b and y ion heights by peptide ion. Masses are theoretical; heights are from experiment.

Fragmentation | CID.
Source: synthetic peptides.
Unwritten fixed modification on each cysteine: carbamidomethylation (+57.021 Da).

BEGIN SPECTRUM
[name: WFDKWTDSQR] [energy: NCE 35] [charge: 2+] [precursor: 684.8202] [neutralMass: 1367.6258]
303.1775: 2 (y2)
334.1550: 5 (b2)
390.2096: 56 (y3)
432.7056: 15 (b6++)
449.1819: 9 (b3)
460.7329: 9 (y7++)
505.2365: 13 (y4)
518.2463: 14 (y8++)
577.2769: 10 (b4)
591.7805: 20 (y9++)
597.7643: 2 (b9++)
606.2842: 56 (y5)
763.3562: 17 (b5)
792.3635: 100 (y6)
864.4039: 4 (b6)
920.4584: 23 (y7)
979.4308: 35 (b7)
1035.4854: 39 (y8)
1182.5538: 3 (y9)
1194.5215: 4 (b9)
END SPECTRUM

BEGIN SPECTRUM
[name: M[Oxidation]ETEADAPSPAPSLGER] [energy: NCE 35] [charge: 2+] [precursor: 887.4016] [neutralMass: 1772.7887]
277.0853: 2 (b2)
361.1830: 5 (y3)
378.1329: 2 (b3)
474.2671: 2 (y4)
507.1755: 3 (b4)
561.2991: 2 (y5)
578.2126: 4 (b5)
658.3519: 45 (y6)
693.2396: 14 (b6)
729.3890: 4 (y7)
749.3626: 3 (y15++)
764.2767: 25 (b7)
813.8839: 9 (y16++)
826.4418: 29 (y8)
861.3295: 2 (b8)
913.4738: 6 (y9)
948.3615: 8 (b9)
1010.5266: 100 (y10)
1081.5636: 29 (y11)
1116.4514: 21 (b11)
1196.5906: 14 (y12)
1267.6277: 8 (y13)
1300.5361: 1 (b13)
1396.6703: 5 (y14)
1413.6202: 4 (b14)
1497.7180: 2 (y15)
1599.6843: 2 (b16)
END SPECTRUM

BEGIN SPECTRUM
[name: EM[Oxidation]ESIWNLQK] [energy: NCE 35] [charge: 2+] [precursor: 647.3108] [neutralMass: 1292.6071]
275.1714: 6 (y2)
277.0853: 3 (b2)
388.2554: 19 (y3)
406.1279: 2 (b3)
502.2984: 44 (y4)
509.2718: 3 (y8++)
582.7896: 2 (y9++)
606.2440: 9 (b5)
688.3777: 100 (y5)
792.3232: 3 (b6)
801.4617: 14 (y6)
888.4938: 16 (y7)
906.3662: 2 (b7)
1017.5364: 12 (y8)
1019.4503: 3 (b8)
1147.5088: 3 (b9)
END SPECTRUM

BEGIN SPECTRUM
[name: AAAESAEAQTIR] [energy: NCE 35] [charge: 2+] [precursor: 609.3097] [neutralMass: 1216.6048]
175.1190: 5 (y1)
214.1186: 7 (b3)
288.2030: 28 (y2)
343.1612: 21 (b4)
359.1981: 3 (y6++)
389.2507: 58 (y3)
394.7167: 2 (y7++)
430.1932: 17 (b5)
438.2327: 4 (y8++)
501.2303: 36 (b6)
502.7540: 10 (y9++)
517.3093: 58 (y4)
538.2725: 52 (y10++)
573.7911: 4 (y11++)
588.3464: 72 (y5)
630.2729: 37 (b7)
701.3101: 45 (b8)
717.3890: 100 (y6)
788.4261: 65 (y7)
829.3687: 36 (b9)
875.4581: 97 (y8)
930.4163: 23 (b10)
1004.5007: 21 (y9)
1043.5004: 17 (b11)
1075.5378: 9 (y10)
END SPECTRUM

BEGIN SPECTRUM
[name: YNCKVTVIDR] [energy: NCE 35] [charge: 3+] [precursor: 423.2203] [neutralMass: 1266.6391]
175.1190: 9 (y1)
202.1186: 7 (y3++)
251.6528: 9 (y4++)
278.1135: 23 (b2)
283.6232: 2 (b4++)
290.1459: 21 (y2)
302.1767: 8 (y5++)
333.1574: 9 (b5++)
351.7109: 9 (y6++)
383.6812: 23 (b6++)
403.2299: 100 (y3)
415.7584: 10 (y7++)
433.2155: 4 (b7++)
438.1442: 4 (b3)
489.7575: 4 (b8++)
495.7737: 49 (y8++)
502.2984: 47 (y4)
547.2710: 18 (b9++)
552.7952: 44 (y9++)
566.2391: 10 (b4)
603.3461: 41 (y5)
665.3076: 15 (b5)
702.4145: 5 (y6)
766.3552: 8 (b6)
830.5094: 1 (y7)
865.4236: 5 (b7)
END SPECTRUM

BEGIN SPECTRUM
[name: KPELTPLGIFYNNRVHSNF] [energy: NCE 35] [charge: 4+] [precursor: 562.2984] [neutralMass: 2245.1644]
333.6947: 9 (b6++)
390.2367: 8 (b7++)
418.7475: 6 (b8++)
433.2073: 10 (y10+++)
468.2816: 4 (b4)
470.9019: 11 (y11+++)
475.2895: 13 (b9++)
489.9091: 11 (y12+++)
494.2414: 2 (y8++)
504.2201: 1 (y4)
548.8237: 6 (b10++)
569.3293: 12 (b5)
575.7731: 22 (y9++)
593.6373: 2 (y15+++)
649.3073: 88 (y10++)
656.3548: 1 (b17+++)
666.3821: 2 (b6)
694.3691: 2 (b18+++)
705.8493: 14 (y11++)
706.6971: 4 (y18+++)
734.3600: 100 (y12++)
759.3896: 3 (y6)
779.4662: 10 (b7)
790.9020: 8 (y13++)
836.4876: 9 (b8)
839.4285: 5 (y14++)
949.5717: 2 (b9)
END SPECTRUM

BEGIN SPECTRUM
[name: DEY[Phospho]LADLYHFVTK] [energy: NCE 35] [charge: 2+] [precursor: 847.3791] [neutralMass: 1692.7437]
245.0768: 4 (b2)
248.1605: 6 (y2)
347.2289: 12 (y3)
454.2554: 5 (y7++)
488.1065: 76 (b3)
494.2973: 39 (y4)
547.2875: 9 (y9++)
600.7341: 5 (b9++)
601.1906: 38 (b4)
603.8295: 17 (y10++)
631.3562: 63 (y5)
672.2277: 27 (b5)
674.2683: 5 (b10++)
723.8025: 15 (b11++)
725.3444: 100 (y11++)
774.3264: 32 (b12++)
787.2546: 58 (b6)
789.8657: 58 (y12++)
794.4196: 98 (y6)
900.3387: 33 (b7)
907.5036: 98 (y7)
1022.5306: 89 (y8)
1063.4020: 23 (b8)
1093.5676: 94 (y9)
1200.4609: 30 (b9)
1206.6517: 48 (y10)
1347.5293: 19 (b10)
1446.5978: 42 (b11)
1449.6814: 16 (y11)
1547.6454: 6 (b12)
END SPECTRUM

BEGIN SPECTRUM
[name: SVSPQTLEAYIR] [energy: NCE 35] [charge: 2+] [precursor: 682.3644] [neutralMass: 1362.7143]
274.1397: 3 (b3)
288.2030: 3 (y2)
451.2664: 5 (y3)
497.2718: 2 (y8++)
522.3035: 7 (y4)
545.7982: 100 (y9++)
589.3142: 98 (y10++)
600.2988: 1 (b6)
651.3461: 14 (y5)
713.3828: 2 (b7)
764.4301: 5 (y6)
842.4254: 1 (b8)
865.4778: 8 (y7)
913.4625: 1 (b9)
993.5364: 2 (y8)
1090.5891: 12 (y9)
1177.6212: 10 (y10)
END SPECTRUM

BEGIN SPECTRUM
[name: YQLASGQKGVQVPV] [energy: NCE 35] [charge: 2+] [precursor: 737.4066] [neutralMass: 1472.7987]
215.1390: 18 (y2)
292.1292: 5 (b2)
314.2074: 6 (y3)
405.2133: 3 (b3)
442.2660: 2 (y4)
476.2504: 6 (b4)
563.2824: 4 (b5)
580.8066: 10 (b11++)
591.8457: 2 (y12++)
598.3559: 2 (y6)
620.3038: 1 (b6)
630.3408: 56 (b12++)
655.8750: 1 (y13++)
678.8671: 7 (b13++)
726.4509: 2 (y7)
748.3624: 2 (b7)
876.4574: 3 (b8)
911.5309: 4 (y9)
998.5629: 6 (y10)
1032.5472: 10 (b10)
1069.6000: 2 (y11)
1160.6058: 14 (b11)
1182.6841: 3 (y12)
1259.6743: 100 (b12)
END SPECTRUM

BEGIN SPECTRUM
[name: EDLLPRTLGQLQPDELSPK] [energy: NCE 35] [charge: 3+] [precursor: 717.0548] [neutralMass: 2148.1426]
244.1656: 2 (y2)
245.0768: 2 (b2)
331.1976: 3 (y3)
358.1609: 9 (b3)
393.2056: 14 (y7++)
444.2816: 3 (y4)
457.2349: 3 (y8++)
469.7689: 2 (b8++)
471.2449: 8 (b4)
498.2797: 1 (b9++)
513.7769: 3 (y9++)
562.3090: 6 (b10++)
568.2977: 2 (b5)
573.3243: 4 (y5)
577.8062: 4 (y10++)
606.3170: 5 (y11++)
618.8510: 19 (b11++)
662.8590: 3 (y12++)
682.8802: 40 (b12++)
688.3512: 6 (y6)
724.3988: 1 (b6)
731.4066: 1 (b13++)
785.4039: 100 (y7)
788.9201: 8 (b14++)
791.4334: 2 (y14++)
825.4465: 2 (b7)
839.9598: 93 (y15++)
853.4414: 4 (b15++)
896.5018: 14 (y16++)
909.9835: 4 (b16++)
913.4625: 16 (y8)
938.5306: 4 (b8)
953.0438: 11 (y17++)
995.5520: 1 (b9)
1010.5573: 2 (y18++)
1026.5466: 4 (y9)
1123.6106: 3 (b10)
1211.6266: 2 (y11)
1236.6947: 3 (b11)
1364.7533: 1 (b12)
END SPECTRUM